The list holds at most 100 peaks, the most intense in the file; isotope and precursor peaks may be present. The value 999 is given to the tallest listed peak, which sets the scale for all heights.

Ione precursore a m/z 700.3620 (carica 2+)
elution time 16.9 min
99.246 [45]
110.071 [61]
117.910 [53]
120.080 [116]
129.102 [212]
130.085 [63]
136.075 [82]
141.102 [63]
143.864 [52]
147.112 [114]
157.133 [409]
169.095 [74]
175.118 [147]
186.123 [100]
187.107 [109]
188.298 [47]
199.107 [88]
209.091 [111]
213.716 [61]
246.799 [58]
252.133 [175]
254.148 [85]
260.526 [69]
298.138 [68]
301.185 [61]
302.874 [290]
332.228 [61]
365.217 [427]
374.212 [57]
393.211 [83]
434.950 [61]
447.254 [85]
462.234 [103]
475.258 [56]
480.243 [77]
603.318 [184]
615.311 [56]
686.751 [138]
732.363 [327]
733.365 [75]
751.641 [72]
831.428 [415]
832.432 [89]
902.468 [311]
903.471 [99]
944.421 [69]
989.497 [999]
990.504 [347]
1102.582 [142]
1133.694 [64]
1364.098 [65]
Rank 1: EPAISAVEQTAQR, probability 99%
Formula: C58H98N18O22
Monoisotopic mass: 1398.7103 Da
Mass error: -0.6 ppm
Share of listed intensity explained: 52%
Bonds covered: 9 of 12
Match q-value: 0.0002
Protein match: Titin (Ttn, A2ASS6)
Taxon: Mus musculus
Measured neutral mass: 1398.709 Da
Order not fixed by the main ion series: E1-A3, A11-Q12
Annotation: internal PA-CO = 141.10 | internal PA = 169.10 | y1 = 175.12 | a2 = 199.11 | b2-H2O = 209.09 | b3 = 298.14 | y3 = 374.21 | b4-H2O = 393.21 | y4 = 475.26 | b5-H2O = 480.24 | y5 = 603.32 | y6 = 732.36 | y6 isotope = 733.37 | y7 = 831.43 | y7 isotope = 832.43 | y8 = 902.47 | y8 isotope = 903.47 | y9 = 989.50 | y9 isotope = 990.50 | y10 = 1102.58

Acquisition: Organism(s): Mus musculus. The sample: genotype: wild type; treatment: anti-MCCA antibody pull-down. Enzyme: trypsin. Fragmentation by HCD; spectra measured on Q Exactive.